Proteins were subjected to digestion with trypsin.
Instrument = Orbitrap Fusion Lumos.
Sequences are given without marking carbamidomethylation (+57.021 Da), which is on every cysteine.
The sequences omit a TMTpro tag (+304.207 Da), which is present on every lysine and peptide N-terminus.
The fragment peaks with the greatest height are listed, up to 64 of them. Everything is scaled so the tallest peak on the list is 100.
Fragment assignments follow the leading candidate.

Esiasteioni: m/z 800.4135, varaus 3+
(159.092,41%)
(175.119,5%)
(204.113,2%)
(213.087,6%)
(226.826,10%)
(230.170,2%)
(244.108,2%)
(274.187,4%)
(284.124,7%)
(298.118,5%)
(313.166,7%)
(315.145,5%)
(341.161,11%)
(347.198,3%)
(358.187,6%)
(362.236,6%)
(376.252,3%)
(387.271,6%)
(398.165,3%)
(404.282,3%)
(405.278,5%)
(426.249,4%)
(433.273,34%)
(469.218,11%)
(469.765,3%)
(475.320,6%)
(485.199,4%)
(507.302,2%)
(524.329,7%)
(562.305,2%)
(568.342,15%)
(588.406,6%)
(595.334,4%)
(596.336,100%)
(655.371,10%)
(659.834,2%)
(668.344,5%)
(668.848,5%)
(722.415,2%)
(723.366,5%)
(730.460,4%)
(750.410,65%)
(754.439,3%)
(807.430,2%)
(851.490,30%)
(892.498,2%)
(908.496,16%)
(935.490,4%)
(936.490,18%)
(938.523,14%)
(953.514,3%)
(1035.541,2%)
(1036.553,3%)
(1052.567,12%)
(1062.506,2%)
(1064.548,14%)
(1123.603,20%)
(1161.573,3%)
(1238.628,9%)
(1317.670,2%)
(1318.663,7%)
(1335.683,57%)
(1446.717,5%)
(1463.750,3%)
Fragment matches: y1 +R 175.119, y2 +V 274.187, y3 +L 387.271, y4 +H 524.329, y5 +M 655.371, y6 +V 754.439, y7 +P 851.490, y7++ 426.249, y8 +S 938.523, y8++ 469.765, y9 +N 1052.567, y10 +A 1123.603, y10++ 562.305, y11 +D 1238.628, y12 +P 1335.683, y12++ 668.344, y13 +Q 1463.750, b1 +G 362.236, b2 +A 433.273, b3 +Y 596.336, b5 +PG 750.410, b6 +W 936.490, b7 +Q 1064.548, y4-NH3 507.302, y9-NH3 1035.541, y12-H2O 1317.670, y12-NH3 1318.663, y12-NH3++ 659.834, y13-NH3 1446.717, y13-H2O++ 723.366, a2 405.278, a3 568.342, a5 722.415, a6 908.496, a7 1036.553, int PD 213.087, int GW 244.108, int PDA 284.124, int WQ 315.145, int PGW 341.161, int PDAN 398.165, int PGWQ 469.218, int PDANS 485.199, imm W 159.092, y12++ 13C 668.848
Putative peptide: GAYPGWQPDANSPVMHLVR [almost certain, 99%]
Calculated mass: 2398.2177 Da
Error: +0.4 ppm
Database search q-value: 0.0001
Precursor neutral mass: 2398.219 Da
Order not shown by the fragments: P4-G5